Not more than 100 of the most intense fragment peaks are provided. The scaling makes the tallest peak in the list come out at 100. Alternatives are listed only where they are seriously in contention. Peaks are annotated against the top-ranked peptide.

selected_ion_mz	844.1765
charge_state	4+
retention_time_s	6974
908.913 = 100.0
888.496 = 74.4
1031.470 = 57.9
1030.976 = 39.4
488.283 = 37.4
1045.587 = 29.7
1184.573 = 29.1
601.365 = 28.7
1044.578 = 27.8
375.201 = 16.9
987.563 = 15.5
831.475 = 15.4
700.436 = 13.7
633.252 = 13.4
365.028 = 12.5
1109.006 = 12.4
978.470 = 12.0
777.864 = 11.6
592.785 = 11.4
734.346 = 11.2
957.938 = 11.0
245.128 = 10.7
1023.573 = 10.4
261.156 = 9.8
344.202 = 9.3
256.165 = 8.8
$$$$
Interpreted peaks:
245.128 → internal-PF
261.156 → y2
344.202 → internal-MVL
375.201 → y3
488.283 → y4
592.785 → b10²⁺
601.365 → y5
633.252 → internal-PDASFD
700.436 → y6
734.346 → b13²⁺
777.864 → b14²⁺
831.475 → y7
888.496 → y8
908.913 → b16²⁺
987.563 → y9
1030.976 → b18²⁺
1031.470 → b18²⁺ M+1
1044.578 → y10
1045.587 → y10 M+1
1109.006 → b20²⁺
1184.573 → b10
Peptide: FGPHVQYHFAPDASFDPFVGLGVGMVLLNNK
Confidence in the match: firm
Modifications: none; Calculated mass: 3372.6754 Da; Mass error: +0.4 ppm; From protein: Outer membrane protein beta-barrel domain-containing protein (MXAN_5491, Q1D139); Taxon: Myxococcus xanthus; Precursor neutral mass: 3372.677 Da

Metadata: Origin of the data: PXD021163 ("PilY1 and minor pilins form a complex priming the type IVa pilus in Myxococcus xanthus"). The sample under study is from Myxococcus xanthus DK 1622. Protein digestion was performed with trypsin. Instrument used: Q Exactive.